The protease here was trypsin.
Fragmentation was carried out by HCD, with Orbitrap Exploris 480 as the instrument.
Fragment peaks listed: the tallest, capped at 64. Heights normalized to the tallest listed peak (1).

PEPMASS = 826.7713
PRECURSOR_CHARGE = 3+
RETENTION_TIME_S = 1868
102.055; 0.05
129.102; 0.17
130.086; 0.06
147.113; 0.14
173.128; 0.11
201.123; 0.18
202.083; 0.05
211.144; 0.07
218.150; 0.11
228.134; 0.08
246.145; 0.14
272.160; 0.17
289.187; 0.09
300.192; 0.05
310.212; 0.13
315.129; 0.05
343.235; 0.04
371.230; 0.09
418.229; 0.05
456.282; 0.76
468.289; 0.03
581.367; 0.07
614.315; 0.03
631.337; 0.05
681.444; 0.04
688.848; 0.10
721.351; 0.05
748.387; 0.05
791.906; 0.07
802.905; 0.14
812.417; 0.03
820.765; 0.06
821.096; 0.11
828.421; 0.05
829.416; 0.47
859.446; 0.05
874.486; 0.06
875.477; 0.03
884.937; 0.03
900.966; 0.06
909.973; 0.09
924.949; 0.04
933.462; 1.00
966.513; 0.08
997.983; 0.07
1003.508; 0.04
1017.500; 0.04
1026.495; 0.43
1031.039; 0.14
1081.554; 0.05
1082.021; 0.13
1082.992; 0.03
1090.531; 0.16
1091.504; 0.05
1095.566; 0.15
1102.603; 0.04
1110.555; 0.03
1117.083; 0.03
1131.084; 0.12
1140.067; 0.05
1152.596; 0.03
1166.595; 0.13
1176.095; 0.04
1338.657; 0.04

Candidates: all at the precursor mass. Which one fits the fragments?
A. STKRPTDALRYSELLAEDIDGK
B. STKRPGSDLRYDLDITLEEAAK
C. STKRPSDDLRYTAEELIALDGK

Selected: B, STKRPGSDLRYDLDITLEEAAK.

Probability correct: 99%
Annotated peaks: 147.11 [y1 +K], 218.15 [y2 +A], 289.19 [y3 +A], 418.23 [y4 +E], 874.49 [y8], 1102.60 [y10 +LD], 1003.51 [y18 2+], 1081.55 [y19 2+ +R], 829.42 [b8], 631.34 [b11 2+ +LRY], 688.85 [b12 2+ +D], 802.91 [b14 2+ +LD], 859.45 [b15 2+ +I], 909.97 [b16 2+ +T], 966.51 [b17 2+ +L], 1031.04 [b18 2+ +E], 1095.57 [b19 2+ +E], 1131.08 [b20 2+ +A], 1166.60 [b21 2+ +A], 129.10 [y1-H2O], 130.09 [y1-NH3], 201.12 [y2-NH3], 272.16 [y3-NH3], 900.97 [b16-H2O 2+], 820.77 [p-H2O 3+], 821.10 [p-NH3 3+], 102.06 [imm E]